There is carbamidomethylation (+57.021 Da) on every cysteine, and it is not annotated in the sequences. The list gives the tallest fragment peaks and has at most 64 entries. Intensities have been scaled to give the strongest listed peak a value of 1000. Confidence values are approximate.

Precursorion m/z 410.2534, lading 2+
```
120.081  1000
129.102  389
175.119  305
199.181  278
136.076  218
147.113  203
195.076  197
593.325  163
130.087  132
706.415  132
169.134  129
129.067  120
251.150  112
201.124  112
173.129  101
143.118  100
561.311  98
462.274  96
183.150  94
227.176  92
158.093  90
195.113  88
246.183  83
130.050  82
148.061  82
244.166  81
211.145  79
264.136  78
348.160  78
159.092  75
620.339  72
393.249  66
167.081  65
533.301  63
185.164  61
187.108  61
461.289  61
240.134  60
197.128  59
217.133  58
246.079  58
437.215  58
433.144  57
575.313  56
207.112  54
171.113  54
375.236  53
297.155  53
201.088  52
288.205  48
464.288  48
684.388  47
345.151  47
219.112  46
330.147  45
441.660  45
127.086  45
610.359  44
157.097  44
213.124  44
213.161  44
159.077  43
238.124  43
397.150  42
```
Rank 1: ILEAFVK [0.90]; else LLEAFVK [0.10]
Molecular formula: C40H66N8O10
Calculated monoisotopic mass: 818.4902 Da
Mass error: +2.5 ppm
Intensity explained: 40%
Backbone bonds with an ion: 6 of 6
Residues whose order the peaks leave open: none
Explained peaks (best match): 120.081 Imm-F; 129.102 y1-18; 130.087 y1-17; 147.113 y1; 199.181 a2; 227.176 b2; 246.183 y2; 393.249 y3; 464.288 y4; 575.313 y5-18; 593.325 y5; 706.415 y6

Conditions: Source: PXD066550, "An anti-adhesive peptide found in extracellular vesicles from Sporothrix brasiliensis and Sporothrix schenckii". Sample: Sporothrix sp. The protease here was trypsin. Setup: Orbitrap Exploris 480, HCD.